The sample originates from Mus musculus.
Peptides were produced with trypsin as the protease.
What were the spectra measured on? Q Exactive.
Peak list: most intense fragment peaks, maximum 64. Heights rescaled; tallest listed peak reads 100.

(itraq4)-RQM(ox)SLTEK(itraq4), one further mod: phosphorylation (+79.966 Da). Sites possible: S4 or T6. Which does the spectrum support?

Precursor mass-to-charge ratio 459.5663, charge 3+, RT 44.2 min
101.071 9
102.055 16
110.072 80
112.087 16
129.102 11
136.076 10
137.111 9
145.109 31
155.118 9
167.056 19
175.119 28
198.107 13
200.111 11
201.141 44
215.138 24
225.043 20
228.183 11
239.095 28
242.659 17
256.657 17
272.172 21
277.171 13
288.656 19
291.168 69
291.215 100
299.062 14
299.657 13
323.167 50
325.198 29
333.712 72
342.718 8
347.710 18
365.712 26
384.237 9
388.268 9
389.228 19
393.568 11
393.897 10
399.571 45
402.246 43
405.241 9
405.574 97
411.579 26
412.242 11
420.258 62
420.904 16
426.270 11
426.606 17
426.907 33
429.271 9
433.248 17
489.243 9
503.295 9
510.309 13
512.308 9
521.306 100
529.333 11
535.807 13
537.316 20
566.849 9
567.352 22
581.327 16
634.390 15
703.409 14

The modification is on S4: (itraq4)-RQM(ox)S(ph)LTEK(itraq4). The site that agrees with y3 at 521.306 and y4 at 634.390 is S4 and not T6.

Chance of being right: 99%
Peak annotations: 291.22: y1; 420.26: y2; 521.31: y3; 634.39: y4; 429.27: b2; 215.14: b2^2; 288.66: b3^2; 402.25: y2-H2O; 503.30: y3-H2O; 703.41: y5-H3PO4; 412.24: b2-NH3; 512.31: b3-CH4SO; 323.17: b4-H3PO4^2; 426.91: parent-H3PO4^3; 101.07: imm Q; 102.06: imm E; 112.09: imm R-NH3; 145.11: cleaved tag